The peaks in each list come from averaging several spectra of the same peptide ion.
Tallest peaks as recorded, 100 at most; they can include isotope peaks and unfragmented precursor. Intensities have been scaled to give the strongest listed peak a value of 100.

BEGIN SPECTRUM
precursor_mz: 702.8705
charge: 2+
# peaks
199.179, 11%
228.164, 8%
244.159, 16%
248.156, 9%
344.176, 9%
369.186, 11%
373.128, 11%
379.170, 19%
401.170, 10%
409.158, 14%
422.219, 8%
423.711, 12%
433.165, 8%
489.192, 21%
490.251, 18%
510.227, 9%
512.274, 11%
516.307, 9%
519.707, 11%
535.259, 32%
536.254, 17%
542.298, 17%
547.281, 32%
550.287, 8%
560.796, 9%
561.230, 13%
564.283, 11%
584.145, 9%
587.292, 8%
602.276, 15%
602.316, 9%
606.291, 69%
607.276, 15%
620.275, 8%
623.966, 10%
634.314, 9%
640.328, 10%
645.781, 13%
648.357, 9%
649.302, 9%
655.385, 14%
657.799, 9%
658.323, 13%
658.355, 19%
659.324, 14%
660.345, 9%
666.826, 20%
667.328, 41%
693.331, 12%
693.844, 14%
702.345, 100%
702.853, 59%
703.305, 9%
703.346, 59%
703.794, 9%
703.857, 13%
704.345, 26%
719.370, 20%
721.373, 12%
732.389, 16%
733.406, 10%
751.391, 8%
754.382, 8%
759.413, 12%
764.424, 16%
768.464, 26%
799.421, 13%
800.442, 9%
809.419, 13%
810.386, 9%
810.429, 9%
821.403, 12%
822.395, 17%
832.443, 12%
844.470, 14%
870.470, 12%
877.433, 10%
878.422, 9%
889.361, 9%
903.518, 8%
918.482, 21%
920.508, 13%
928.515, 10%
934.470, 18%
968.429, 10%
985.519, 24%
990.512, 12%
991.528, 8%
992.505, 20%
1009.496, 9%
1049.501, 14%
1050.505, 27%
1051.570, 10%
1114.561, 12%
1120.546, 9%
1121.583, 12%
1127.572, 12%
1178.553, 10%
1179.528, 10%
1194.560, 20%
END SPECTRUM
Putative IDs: {"LLEGC[Carbamidomethyl]LIAGVGM[Oxidation]R": "99%"}
Calculated monoisotopic mass: 1403.7265 Da
Share of listed intensity explained: 31%
Explained peaks:
- a2, 199.179
- y3, 379.170
- y5, 535.259
- y5 isotope, 536.254
- y6-CH4SO, 542.298
- y6, 606.291
- y7-CH4SO, 655.385
- prec-H2O^2, 693.844
- prec^2, 702.853
- prec^2 isotope, 703.346
- prec^2 2nd isotope, 703.857
- y7, 719.370
- y8-CH4SO, 768.464
- b7, 799.421
- y8, 832.443
- b8, 870.470
- y10-CH4SO, 985.519
- y9, 992.505
- y10, 1049.501
- y11-CH4SO, 1114.561
- y11, 1178.553

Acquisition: Species sampled: Zea mays. The fragments were produced by CID.